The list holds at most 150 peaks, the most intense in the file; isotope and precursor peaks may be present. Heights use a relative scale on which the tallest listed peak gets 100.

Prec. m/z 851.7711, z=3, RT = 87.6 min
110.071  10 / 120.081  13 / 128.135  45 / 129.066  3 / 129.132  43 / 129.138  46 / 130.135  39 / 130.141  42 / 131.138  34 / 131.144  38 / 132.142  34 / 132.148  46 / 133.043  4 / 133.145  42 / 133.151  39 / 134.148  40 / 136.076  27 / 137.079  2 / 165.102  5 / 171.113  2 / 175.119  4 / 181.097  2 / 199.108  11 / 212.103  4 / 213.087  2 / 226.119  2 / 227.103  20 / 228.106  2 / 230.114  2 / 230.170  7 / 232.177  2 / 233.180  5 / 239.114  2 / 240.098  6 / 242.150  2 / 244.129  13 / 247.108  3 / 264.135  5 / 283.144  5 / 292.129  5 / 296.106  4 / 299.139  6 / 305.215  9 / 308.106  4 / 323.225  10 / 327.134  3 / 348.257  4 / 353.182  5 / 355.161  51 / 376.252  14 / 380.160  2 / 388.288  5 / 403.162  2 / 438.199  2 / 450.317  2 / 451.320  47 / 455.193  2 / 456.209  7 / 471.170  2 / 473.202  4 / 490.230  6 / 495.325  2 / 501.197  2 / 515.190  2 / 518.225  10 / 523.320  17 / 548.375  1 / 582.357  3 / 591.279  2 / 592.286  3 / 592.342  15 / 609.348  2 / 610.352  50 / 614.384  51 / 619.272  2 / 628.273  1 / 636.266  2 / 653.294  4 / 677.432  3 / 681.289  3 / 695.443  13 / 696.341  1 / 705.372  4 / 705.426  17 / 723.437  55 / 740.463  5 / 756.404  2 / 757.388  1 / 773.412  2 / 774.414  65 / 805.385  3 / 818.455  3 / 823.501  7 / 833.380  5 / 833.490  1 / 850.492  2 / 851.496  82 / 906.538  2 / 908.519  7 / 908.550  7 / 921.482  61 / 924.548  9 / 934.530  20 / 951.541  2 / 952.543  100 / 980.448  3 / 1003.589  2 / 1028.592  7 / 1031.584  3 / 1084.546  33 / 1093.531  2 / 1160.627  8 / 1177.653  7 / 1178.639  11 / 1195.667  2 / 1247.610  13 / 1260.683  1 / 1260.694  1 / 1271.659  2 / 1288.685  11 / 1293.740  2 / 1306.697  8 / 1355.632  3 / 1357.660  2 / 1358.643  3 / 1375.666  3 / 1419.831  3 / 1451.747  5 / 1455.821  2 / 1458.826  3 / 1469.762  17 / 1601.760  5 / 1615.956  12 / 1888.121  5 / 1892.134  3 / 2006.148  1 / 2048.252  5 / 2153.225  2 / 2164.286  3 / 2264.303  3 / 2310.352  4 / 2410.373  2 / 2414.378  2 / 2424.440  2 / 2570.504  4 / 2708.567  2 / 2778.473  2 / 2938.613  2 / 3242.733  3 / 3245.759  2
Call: [+304.2071]-AFSIQTPEQYYFC[+57.0215]YK[+304.2071] 0.99
Modified residues: a TMTpro tag on the N-terminus, carbamidomethylation on C13 and a TMTpro tag on K15 | Elemental formula: C108[13C]14H175N21[15N]4O32S | Intensity explained: 79% | Backbone bonds with an ion: 12 of 14 | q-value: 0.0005 | Protein: Tyrosine-protein phosphatase non-receptor type 9 (Ptpn9, Q641Z2) | Residues: 555-569 | Organism: Rattus norvegicus | Neutral mass: 2552.291 Da
Fragment ions:
m/z 952.543: b6
m/z 774.414: y3
m/z 921.482: y4
m/z 723.437: b4
m/z 614.384: y2
m/z 355.161: internal-PEQ
m/z 610.352: b3
m/z 451.320: y1
m/z 132.148: tag reporter
m/z 129.138: tag reporter
m/z 128.135: tag reporter
m/z 129.132: tag reporter
m/z 130.141: tag reporter
m/z 133.145: tag reporter
m/z 134.148: tag reporter
m/z 133.151: tag reporter
m/z 130.135: tag reporter
m/z 131.144: tag reporter
m/z 131.138: tag reporter
m/z 132.142: tag reporter
m/z 1084.546: y5
m/z 136.076: imm Y
m/z 227.103: internal-PE
m/z 934.530: b6-H2O
m/z 1469.762: b10
m/z 705.426: b4-H2O
m/z 523.320: b2
m/z 592.342: b3-H2O
m/z 376.252: b1
m/z 1247.610: y6
m/z 120.081: imm F
m/z 695.443: a4
m/z 1178.639: b8
m/z 1288.685: b9-H2O
m/z 199.108: internal-TP
m/z 518.225: internal-PEQY
m/z 305.215: intact tag
m/z 924.548: a6
m/z 1306.697: b9
m/z 1160.627: b8-H2O
m/z 456.209: internal-QTPE
m/z 299.139: internal-YY-CO
m/z 264.135: internal-QY-CO
m/z 292.129: internal-QY
m/z 1601.760: y9
m/z 1451.747: b10-H2O
m/z 348.257: a1
m/z 133.043: imm C(cam)
m/z 308.106: internal-FC[+57.0215]
m/z 212.103: internal-QT-H2O
m/z 327.134: internal-YY
m/z 1375.666: y7
m/z 681.289: internal-PEQYY
m/z 1031.584: b7-H2O
m/z 582.357: a3
m/z 1358.643: y7-NH3
m/z 455.193: internal-QYY
m/z 230.114: internal-QT
m/z 242.150: internal-IQ
m/z 495.325: a2
m/z 756.404: y3-H2O
m/z 471.170: internal-YFC[+57.0215]
m/z 137.079: imm Y iso1
m/z 228.106: internal-PE iso1
m/z 171.113: internal-TP-CO
m/z 181.097: internal-TP-H2O
m/z 757.388: y3-NH3
m/z 833.490: b5-H2O

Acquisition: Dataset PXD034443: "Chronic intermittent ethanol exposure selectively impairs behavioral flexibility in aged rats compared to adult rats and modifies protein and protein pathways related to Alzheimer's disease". The sample was prepared from Rattus norvegicus. The sample: material: hippocampus; time: aged (70 weeks old at start); tmt mix: ethanol gavage and water gavage rats; fraction: 13. Enzyme used for proteolysis: trypsin. The experiment used Q Exactive HF as its mass spectrometer.